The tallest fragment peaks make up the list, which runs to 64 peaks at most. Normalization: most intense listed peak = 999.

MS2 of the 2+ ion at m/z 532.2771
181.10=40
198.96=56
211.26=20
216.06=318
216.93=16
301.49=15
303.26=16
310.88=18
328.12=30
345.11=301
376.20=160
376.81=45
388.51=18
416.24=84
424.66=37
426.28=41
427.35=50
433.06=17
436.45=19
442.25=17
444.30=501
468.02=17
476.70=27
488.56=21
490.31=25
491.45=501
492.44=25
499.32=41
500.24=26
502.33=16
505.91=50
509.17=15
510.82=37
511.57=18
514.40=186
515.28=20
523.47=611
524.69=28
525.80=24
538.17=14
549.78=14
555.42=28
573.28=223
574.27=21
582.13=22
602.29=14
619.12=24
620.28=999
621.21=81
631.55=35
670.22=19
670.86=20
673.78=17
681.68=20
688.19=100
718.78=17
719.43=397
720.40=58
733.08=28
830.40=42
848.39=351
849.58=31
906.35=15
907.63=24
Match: SQEVEDK[TMT6plex] (confident, 99%)
Modified residues: a TMT 6/10/11-plex tag on K7
Elemental formula: C41[13C]4H75N10[15N]O18
Error: +0.0 ppm
Share of listed intensity explained: 80%
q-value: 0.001
Neutral mass: 1062.540 Da
Order not shown by the fragments: S1-Q2
What each peak is:
* 620.28 = y3
* 523.47 = parent-H2O++
* 491.45 = y2
* 444.30 = b4
* 719.43 = y4
* 848.39 = y5
* 216.06 = b2
* 345.11 = b3
* 573.28 = b5
* 376.20 = y1
* 688.19 = b6
* 621.21 = y3 iso1
* 720.40 = y4 iso1
* 198.96 = b2-NH3
* 830.40 = y5-H2O
* 426.28 = b4-H2O
* 424.66 = y5++
* 849.58 = y5 iso1
* 328.12 = b3-NH3
* 492.44 = y2 iso1
* 574.27 = b5 iso1

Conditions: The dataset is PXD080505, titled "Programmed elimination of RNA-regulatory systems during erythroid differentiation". The study covers Homo sapiens and Mus musculus. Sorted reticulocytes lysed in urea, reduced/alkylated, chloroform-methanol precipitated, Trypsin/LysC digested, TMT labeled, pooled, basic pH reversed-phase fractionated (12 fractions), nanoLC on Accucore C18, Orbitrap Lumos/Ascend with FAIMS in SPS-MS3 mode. Conditions of this sample: material: sorted blood reticulocytes; method: TMT multiplexed, SPS-MS3 with FAIMS; fraction: BPRP fraction 03. The peptides come from proteins digested with trypsin. Precursor fragmentation: CID. Fragment m/z values are accurate only to about 0.5.